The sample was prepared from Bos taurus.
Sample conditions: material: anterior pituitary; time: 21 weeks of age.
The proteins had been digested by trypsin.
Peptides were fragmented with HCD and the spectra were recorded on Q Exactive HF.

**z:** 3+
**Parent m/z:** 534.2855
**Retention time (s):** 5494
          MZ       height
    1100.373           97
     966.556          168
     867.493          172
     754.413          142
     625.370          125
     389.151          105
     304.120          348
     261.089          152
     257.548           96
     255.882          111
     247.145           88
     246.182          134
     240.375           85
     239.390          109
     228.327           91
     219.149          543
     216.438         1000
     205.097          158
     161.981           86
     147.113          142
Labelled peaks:
219.149 → a2
867.493 → y7
966.556 → y8
754.413 → y6
147.113 → y1
246.182 → y2
625.370 → y5
389.151 → GAME internal
247.145 → b2
Proposed sequence: VFGAMEVLEHLEVK
Confidence: 0.99
Other candidates: none found
Elemental formula: C73H117N17O21S; Calculated mass: 1599.8331 Da; Precursor mass error: +1.0 ppm; Bonds covered: 7 of 13; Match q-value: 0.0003; From protein: Nucleoporin 210 (NUP210, F1MPW7); Species: Bos taurus; Neutral mass: 1599.835 Da; Order not shown by the fragments: V1-F2, G3-E6, H10-E12